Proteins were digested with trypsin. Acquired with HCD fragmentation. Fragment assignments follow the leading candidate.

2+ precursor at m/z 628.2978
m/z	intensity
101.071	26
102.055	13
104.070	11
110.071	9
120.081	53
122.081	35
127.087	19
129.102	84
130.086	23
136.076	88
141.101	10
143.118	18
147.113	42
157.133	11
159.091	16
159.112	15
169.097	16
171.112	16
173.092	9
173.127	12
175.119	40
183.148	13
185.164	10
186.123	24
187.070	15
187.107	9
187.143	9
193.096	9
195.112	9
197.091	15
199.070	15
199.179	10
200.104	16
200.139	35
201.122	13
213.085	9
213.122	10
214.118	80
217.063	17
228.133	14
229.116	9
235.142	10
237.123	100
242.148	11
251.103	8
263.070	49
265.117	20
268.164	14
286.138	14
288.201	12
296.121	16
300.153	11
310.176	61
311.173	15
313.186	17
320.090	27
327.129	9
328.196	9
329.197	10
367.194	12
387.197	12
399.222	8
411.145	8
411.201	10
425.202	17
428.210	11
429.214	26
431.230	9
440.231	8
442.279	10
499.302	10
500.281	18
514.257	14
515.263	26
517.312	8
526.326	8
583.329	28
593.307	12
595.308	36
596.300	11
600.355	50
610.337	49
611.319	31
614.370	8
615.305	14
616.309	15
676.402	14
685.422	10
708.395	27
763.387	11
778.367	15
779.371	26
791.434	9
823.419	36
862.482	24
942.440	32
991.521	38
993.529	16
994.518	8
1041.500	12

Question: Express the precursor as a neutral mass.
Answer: That works out to 1254.581 Da: (m/z − 1.00728) × 2.

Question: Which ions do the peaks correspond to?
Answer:
y1	147.113
y2	310.176
y3	425.202
y5	595.308
y6	708.395
y7	823.419
y9	993.529
b2	263.070
b3	320.090
y1-H2O	129.102
y1-NH3	130.086
b2-CH4SO	199.070
parent-CH4SO++	596.300
int(DGL)	286.138
int(GLDL)	399.222
Y immonium	136.076

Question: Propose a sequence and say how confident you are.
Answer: M(ox)DGLDLGLDYK
Est. probability: 0.99

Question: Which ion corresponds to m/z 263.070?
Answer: That peak, m/z 263.070, is b2: the first 2 residues (MD), charge 1+.

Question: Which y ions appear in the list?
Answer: y1, y2, y3, y5, y6, y7 and y9.